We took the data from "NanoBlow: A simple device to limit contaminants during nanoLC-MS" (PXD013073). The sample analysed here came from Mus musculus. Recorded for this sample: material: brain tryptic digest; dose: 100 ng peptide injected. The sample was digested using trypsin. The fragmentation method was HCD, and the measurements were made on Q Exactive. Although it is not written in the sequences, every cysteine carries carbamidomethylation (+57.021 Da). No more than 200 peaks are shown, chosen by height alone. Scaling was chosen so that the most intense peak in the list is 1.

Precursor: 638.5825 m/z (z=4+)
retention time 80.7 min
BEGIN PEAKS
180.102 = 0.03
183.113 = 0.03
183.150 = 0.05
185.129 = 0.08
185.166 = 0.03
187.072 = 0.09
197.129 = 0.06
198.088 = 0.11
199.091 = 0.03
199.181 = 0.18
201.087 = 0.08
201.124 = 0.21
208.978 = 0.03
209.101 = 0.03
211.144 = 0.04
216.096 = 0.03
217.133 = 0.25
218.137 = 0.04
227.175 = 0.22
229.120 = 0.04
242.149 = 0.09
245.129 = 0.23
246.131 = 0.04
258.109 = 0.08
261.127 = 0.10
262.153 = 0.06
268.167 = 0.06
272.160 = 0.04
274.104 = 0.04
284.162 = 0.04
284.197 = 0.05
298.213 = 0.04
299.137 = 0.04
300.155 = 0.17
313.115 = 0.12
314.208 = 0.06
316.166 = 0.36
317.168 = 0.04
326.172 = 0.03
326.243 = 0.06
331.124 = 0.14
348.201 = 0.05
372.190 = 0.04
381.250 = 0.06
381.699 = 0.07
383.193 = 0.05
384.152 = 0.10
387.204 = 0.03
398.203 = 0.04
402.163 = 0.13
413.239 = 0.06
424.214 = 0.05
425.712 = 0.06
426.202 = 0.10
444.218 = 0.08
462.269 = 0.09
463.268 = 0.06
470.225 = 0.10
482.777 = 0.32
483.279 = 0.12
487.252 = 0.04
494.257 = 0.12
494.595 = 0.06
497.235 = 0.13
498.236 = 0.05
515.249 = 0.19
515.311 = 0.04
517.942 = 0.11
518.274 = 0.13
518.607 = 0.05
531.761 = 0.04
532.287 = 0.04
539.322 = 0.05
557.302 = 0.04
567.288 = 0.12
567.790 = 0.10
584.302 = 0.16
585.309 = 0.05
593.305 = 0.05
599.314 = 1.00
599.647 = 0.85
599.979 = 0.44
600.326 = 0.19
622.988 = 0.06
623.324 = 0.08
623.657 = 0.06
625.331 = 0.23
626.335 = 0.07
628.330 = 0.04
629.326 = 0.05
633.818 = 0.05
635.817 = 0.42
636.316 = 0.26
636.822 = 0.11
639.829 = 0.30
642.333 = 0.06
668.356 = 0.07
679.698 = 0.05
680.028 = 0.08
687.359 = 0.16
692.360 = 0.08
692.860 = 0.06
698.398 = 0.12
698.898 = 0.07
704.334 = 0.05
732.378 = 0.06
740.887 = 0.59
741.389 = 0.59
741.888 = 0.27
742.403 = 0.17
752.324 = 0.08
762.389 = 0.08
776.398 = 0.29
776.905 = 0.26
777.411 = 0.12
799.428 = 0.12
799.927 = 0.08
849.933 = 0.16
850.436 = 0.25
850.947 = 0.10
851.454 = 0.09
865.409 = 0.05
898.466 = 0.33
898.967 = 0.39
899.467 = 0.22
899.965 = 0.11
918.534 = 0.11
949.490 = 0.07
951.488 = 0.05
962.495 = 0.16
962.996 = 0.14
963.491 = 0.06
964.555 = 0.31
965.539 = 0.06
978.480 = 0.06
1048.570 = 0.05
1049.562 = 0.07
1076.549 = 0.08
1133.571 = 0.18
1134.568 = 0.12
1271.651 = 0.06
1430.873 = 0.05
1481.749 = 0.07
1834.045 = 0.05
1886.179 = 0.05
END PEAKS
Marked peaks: 262.153: y2+ +SR; 462.269: y4+ +SL; 625.331: y5+ +Y; 762.389: y6+ +H; 381.699: y6++; 962.495: y8+ +SL; 1076.549: y10+ +GG; 1133.571: y11+ +G; 567.288: y11++; 635.817: y12++ +H; 424.214: y12+++; 692.360: y13++ +L; 740.887: y14++ +P; 494.257: y14+++; 776.398: y15++ +A; 517.942: y15+++; 849.933: y16++ +F; 898.466: y17++ +P; 599.314: y17+++; 622.988: y18+++ +A; 679.698: y20+++ +LG; 216.096: b3+ +GSA; 331.124: b4+ +D; 402.163: b5+ +A; 515.249: b6+ +L; 628.330: b7+ +L; 245.129: y2-NH3+; 732.378: y14-NH3++; 198.088: b3-H2O+; 313.115: b4-H2O+; 384.152: b5-H2O+; 497.235: b6-H2O+; 487.252: a6+; 183.113: int(SL-H2O); 183.150: int(PL-CO); 185.129: int(AL); 187.072: int(AD); 199.181: int(LL-CO); 201.124: int(SL); 211.144: int(PL); 227.175: int(LL); 242.149: int(LGA); 258.109: int(ADA); 274.104: int(SAD); 284.197: int(LLG); 298.213: int(ALL); 300.155: int(DAL); 316.166: int(APF); 348.201: int(PLH); 387.204: int(APFA); 413.239: int(DALL); 199.091: b3-H2O+ 13C; 246.131: y2-NH3+ 13C; 317.168: int(APF) 13C; 494.595: y14+++ 13C; 498.236: b6-H2O+ 13C; 518.274: y15+++ 13C; 518.607: y15+++ 13C2; 567.790: y11++ 13C; 599.647: y17+++ 13C; 599.979: y17+++ 13C2; 623.324: y18+++ 13C; 623.657: y18+++ 13C2; 626.335: y5+ 13C; 636.316: y12++ 13C; 636.822: y12++ 13C2; 680.028: y20+++ 13C; 692.860: y13++ 13C; 741.389: y14++ 13C; 741.888: y14++ 13C2; 776.905: y15++ 13C; 777.411: y15++ 13C2; 850.436: y16++ 13C; 898.967: y17++ 13C; 899.467: y17++ 13C2; 899.965: y17++ 13C3; 963.491: y8+ 13C; 1134.568: y11+ 13C
Proposed sequence: GSADALLGAPFAPLHGGGSLHYSLSR
Assignment confidence: 99%
PTMs: none | Formula: C114H175N33O34 | Error: +1.2 ppm | Intensity explained: 69% | Protein: Neurofilament heavy polypeptide (Nefh, P19246) | Protein positions: 5-30 | Observed mass: 2550.301 Da | Order not fixed by the main ion series: G1-A3, S19-L20, S23-L24, S25-R26